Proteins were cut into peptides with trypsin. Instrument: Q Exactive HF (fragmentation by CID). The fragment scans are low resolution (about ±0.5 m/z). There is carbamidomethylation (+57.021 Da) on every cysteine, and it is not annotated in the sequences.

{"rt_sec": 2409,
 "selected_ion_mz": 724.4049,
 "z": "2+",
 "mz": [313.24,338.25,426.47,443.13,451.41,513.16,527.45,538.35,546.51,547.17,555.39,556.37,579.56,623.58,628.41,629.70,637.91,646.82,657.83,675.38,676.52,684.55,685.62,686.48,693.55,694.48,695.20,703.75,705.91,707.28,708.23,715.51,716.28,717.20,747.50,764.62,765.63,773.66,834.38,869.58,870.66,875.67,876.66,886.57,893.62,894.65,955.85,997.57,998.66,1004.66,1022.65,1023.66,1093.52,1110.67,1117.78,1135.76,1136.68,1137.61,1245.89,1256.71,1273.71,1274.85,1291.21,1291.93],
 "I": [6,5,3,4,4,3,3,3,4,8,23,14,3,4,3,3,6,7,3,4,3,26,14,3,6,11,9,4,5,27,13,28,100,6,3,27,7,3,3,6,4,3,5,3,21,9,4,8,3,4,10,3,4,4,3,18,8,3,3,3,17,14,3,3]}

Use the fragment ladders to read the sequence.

Since the precursor at m/z 724.4049 has charge 2+, its neutral mass is 1446.795 Da.

y ions in order from the C-terminus, measured from water plus a proton (19.018):
y2 338.25: +319.23 = tentatively R + Y, order unknown
y3 451.41: +113.16 = L/I
y4 579.56: +128.15 = K/Q
y5 693.55: +113.99 = N
y6 764.62: +71.07 = A
y7 893.62: +129.00 = E
y8 1022.65: +129.03 = E
y9 1135.76: +113.11 = L/I
y10 1291.93: +156.17 = R
The gap from the last y ion to the whole peptide (MH+) is 155.87, which corresponds to tentatively R, or G + V, order unknown

b ladder (N-terminus first), start = proton (1.007):
b(n) 313.24: +312.23 = a gap consistent with R + R
b(n) 426.47: +113.23 = L/I
b(n) 555.39: +128.92 = E
b(n) 684.55: +129.16 = E
b(n) 869.58: +185.03 = tentatively A + N, or G + K/Q, order unknown
b(n) 997.57: +127.99 = K/Q
b(n) 1110.67: +113.10 = L/I
b(n) 1273.71: +163.04 = Y
From: last b ion; to: whole peptide (MH+ - H2O); difference: 156.08 = R

That gives [155.87]RLEEAN(K/Q)LYR; these steps do not settle the rest. L = Leu or Ile.

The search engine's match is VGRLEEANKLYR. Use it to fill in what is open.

VG accounts for the 155.87 gap (calc. 156.090).
The peptide's calculated mass is 1446.794 Da.

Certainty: 0.99
Peak assignments: 715.51 is prec-H2O++, 764.62 is y_6, 684.55 is b_6, 555.39 is b_5, 893.62 is y_7, 1135.76 is y_9, 1273.71 is b_11, 685.62 is b_6 13C, 1274.85 is b_11 13C, 1022.65 is y_8, 894.65 is y_7 13C, 1136.68 is y_9 13C, 997.57 is b_9, 765.63 is y_6 13C, 693.55 is y_5, 313.24 is b_3, 869.58 is b_8, 876.66 is y_7-NH3, 338.25 is y_2, 1004.66 is y_8-H2O, 451.41 is y_3, 1110.67 is b_10, 1023.66 is y_8 13C, 538.35 is b_5-NH3, 998.66 is b_9 13C, 579.56 is y_4, 1291.93 is y_10, 426.47 is b_4, 747.50 is y_6-NH3, 527.45 is a_5, 1117.78 is y_9-H2O, 1256.71 is b_11-NH3, 875.67 is y_7-H2O